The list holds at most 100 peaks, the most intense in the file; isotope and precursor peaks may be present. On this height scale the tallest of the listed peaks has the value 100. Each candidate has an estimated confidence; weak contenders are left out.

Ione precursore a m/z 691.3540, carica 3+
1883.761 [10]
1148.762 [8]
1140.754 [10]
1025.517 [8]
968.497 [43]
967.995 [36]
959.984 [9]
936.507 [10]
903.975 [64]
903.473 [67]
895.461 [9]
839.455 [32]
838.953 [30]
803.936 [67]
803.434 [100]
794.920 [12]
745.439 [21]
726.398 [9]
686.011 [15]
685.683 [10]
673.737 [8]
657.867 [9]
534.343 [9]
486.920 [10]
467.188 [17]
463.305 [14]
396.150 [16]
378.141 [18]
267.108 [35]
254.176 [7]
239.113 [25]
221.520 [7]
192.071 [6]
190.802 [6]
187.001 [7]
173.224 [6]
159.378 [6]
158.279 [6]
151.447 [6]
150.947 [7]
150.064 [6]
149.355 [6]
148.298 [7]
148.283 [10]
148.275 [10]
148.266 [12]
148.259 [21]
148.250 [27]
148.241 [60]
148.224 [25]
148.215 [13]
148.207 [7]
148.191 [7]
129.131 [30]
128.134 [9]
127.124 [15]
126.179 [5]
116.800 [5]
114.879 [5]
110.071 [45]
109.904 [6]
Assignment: HEEAPGHRPTTNPNASK[TMT6plex]
Assignment confidence: confident, 99%
Competing matches: none close
Modifications: a TMT 6/10/11-plex tag on K17
Elemental formula: C84[13C]4H139N28[15N]O29
Error: +0.2 ppm
Explained intensity: 66%
Backbone bonds with an ion: 9 of 16
Protein: Cysteine and glycine-rich protein 1 (CSRP1, A0ABI7W8H2)
Neutral mass: 2071.040 Da
Peak identities: 803.434 = y13(2+), 903.473 = y15(2+), 803.936 = y13(2+) 13C, 903.975 = y15(2+) 13C, 110.071 = imm. H, 968.497 = y16(2+) 13C, 967.995 = y16(2+), 267.108 = b2, 839.455 = y14(2+) 13C, 838.953 = y14(2+), 129.131 = reporter ion, 239.113 = a2, 745.439 = y5, 378.141 = b3-H2O, 467.188 = b4, 396.150 = b3, 686.011 = parent-NH3(3+) 13C, 127.124 = reporter ion, 463.305 = y2, 794.920 = y13-NH3(2+), 685.683 = parent-NH3(3+), 534.343 = y3, 128.134 = reporter ion, 657.867 = y10(2+), 726.398 = y11(2+)

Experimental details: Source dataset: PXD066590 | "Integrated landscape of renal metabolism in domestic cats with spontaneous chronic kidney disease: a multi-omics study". Taxonomy: Felis catus. Conditions of this sample: material: kidney cortex. Cleaved with trypsin. MS used: Orbitrap Fusion Lumos.